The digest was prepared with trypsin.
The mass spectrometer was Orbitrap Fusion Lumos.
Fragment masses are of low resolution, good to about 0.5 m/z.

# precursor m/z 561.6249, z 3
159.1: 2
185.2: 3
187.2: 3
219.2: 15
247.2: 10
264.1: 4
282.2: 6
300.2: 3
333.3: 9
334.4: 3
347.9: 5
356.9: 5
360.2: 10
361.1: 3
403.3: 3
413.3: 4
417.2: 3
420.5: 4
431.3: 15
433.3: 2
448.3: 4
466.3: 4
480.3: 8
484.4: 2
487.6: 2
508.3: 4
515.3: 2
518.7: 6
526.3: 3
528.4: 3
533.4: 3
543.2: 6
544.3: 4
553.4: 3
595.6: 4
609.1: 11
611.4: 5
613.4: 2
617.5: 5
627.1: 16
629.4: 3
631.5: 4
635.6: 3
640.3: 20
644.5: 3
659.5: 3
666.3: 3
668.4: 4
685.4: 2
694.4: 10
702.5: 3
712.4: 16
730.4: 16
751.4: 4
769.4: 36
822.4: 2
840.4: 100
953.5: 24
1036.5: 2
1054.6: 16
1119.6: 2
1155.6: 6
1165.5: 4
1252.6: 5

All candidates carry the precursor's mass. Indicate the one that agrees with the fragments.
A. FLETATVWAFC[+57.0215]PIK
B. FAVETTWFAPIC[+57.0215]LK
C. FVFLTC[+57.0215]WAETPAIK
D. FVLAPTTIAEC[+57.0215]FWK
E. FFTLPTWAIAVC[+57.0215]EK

Option D.

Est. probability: 0.99
Fragment matches:
* 333.3 = y2 +WK
* 480.3 = y3 +F
* 640.3 = y4 +C[+57.0215]
* 769.4 = y5 +E
* 840.4 = y6 +A
* 953.5 = y7 +I
* 1054.6 = y8 +T
* 1155.6 = y9 +T
* 1252.6 = y10 +P
* 627.1 = y10^2+
* 247.2 = b2 +FV
* 360.2 = b3 +L
* 431.3 = b4 +A
* 528.4 = b5 +P
* 629.4 = b6 +T
* 730.4 = b7 +T
* 751.4 = y5-18
* 822.4 = y6-18
* 1036.5 = y8-18
* 611.4 = b6-18
* 712.4 = b7-18
* 219.2 = a2
* 403.3 = a4
* 159.1 = immonium W
* 361.1 = b3 isotope